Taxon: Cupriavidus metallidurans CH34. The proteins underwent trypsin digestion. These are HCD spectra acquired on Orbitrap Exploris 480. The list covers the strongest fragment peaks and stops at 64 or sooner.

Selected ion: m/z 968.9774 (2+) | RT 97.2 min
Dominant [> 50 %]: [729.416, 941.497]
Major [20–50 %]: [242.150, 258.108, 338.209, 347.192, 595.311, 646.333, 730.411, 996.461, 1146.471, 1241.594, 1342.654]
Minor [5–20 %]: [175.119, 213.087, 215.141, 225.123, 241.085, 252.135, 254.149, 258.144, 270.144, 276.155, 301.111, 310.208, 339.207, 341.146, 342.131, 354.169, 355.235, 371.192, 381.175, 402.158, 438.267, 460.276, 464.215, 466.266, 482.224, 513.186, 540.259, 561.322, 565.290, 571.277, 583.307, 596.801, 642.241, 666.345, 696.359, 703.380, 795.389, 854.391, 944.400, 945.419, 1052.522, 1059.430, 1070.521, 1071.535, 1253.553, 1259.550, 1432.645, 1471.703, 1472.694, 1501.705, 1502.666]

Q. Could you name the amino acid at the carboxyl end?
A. Lysine [K].

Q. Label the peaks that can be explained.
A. 276.155 y2, 347.192 y3, 460.276 y4, 561.322 y5, 729.416 y7, 941.497 y9, 1070.521 y10, 1241.594 y12, 1342.654 y13, 1471.703 y14, 225.123 b2, 338.209 b3, 466.266 b4, 595.311 b5, 696.359 b6, 996.461 b9, 258.144 y2-H2O, 1052.522 y10-H2O, 310.208 a3, 213.087 internal-PD, 215.141 internal-TL, 242.150 internal-LQ, 252.135 internal-PAT-H2O, 258.108 internal-QE, 270.144 internal-PAT, 341.146 internal-NEP, 342.131 internal-EPD, 355.235 internal-ILQ, 371.192 internal-LQE, 381.175 internal-PDPA, 482.224 internal-PDPAT, 583.307 internal-PATLAE

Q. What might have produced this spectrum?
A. (pyro)-QILQETGNEPDPATLAEK
P(correct): 99%